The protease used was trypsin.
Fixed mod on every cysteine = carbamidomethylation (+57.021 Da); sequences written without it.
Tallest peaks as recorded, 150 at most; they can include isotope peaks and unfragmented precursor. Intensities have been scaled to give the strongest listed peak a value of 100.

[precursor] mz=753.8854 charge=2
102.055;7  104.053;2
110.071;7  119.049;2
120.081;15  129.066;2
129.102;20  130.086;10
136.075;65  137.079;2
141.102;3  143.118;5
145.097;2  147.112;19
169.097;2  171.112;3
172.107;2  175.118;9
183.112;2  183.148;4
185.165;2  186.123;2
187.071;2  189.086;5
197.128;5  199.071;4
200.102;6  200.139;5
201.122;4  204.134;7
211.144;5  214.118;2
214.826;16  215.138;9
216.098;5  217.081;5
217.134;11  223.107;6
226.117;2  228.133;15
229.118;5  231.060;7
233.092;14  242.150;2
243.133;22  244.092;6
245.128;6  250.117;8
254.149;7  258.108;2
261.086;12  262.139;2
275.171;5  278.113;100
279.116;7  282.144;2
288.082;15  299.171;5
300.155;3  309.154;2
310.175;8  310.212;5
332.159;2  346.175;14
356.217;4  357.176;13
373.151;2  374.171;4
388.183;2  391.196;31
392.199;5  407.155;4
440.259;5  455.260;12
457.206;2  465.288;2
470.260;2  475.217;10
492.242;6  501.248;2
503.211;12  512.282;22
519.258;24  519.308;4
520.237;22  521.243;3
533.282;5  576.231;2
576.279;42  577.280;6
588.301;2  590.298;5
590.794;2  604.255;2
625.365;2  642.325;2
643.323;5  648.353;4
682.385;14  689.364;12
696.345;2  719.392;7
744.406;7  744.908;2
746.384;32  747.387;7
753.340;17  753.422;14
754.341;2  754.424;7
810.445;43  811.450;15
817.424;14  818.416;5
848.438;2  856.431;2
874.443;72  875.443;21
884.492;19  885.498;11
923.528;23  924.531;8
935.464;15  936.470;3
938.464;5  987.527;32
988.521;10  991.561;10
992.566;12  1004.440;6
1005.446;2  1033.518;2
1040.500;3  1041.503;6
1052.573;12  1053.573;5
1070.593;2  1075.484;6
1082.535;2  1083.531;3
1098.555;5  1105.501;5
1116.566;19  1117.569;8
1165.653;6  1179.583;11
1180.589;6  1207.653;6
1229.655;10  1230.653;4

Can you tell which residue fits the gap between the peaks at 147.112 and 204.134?
The spacing comes out at 57.022. That corresponds to glycine (G), residue mass 57.021.

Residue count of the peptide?
Residues: 15.

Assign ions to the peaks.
{"147.112": "y1", "204.134": "y2", "275.171": "y3", "519.258": "y5", "576.279": "y6", "689.364": "y7", "746.384": "y8", "817.424": "y9", "874.443": "y10", "987.527": "y11", "1116.566": "y12", "1229.655": "y13", "278.113": "b2", "391.196": "b3", "520.237": "b4", "129.102": "y1-H2O", "130.086": "y1-NH3", "186.123": "y2-H2O", "455.260": "y5-CH4SO", "512.282": "y6-CH4SO", "625.365": "y7-CH4SO", "682.385": "y8-CH4SO", "753.422": "y9-CH4SO", "810.445": "y10-CH4SO", "923.528": "y11-CH4SO", "1052.573": "y12-CH4SO", "1098.555": "y12-H2O", "1165.653": "y13-CH4SO", "261.086": "b2-NH3", "374.171": "b3-NH3", "503.211": "b4-NH3", "250.117": "a2", "492.242": "a4", "129.066": "int. GA", "143.118": "int. IG-CO", "171.112": "int. IG", "200.139": "int. NL-CO", "215.138": "int. LE-CO", "228.133": "int. NL", "242.150": "int. IGA", "243.133": "int. LE", "282.144": "int. EIG-H2O", "299.171": "int. IGAG", "300.155": "int. EIG", "356.217": "int. LEI", "357.176": "int. NLE", "373.151": "int. GPM[+15.9949]A", "470.260": "int. NLEI", "102.055": "imm E", "104.053": "imm M", "136.075": "imm Y", "137.079": "imm Y iso1", "279.116": "b2 iso1", "392.199": "b3 iso1", "521.243": "b4 iso1", "577.280": "y6 iso1", "747.387": "y8 iso1", "754.424": "y9-CH4SO iso1", "811.450": "y10-CH4SO iso1", "875.443": "y10 iso1", "924.531": "y11-CH4SO iso1", "988.521": "y11 iso1", "1053.573": "y12-CH4SO iso1", "1117.569": "y12 iso1", "1230.653": "y13 iso1"}

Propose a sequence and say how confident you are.
YNLEIGAGLGPM[+15.9949]AGK, probable, 95%

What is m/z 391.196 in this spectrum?
Peak m/z 391.196 -> b3: the first 3 residues (YNL), charge 1+.

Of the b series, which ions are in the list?
b2, b3 and b4.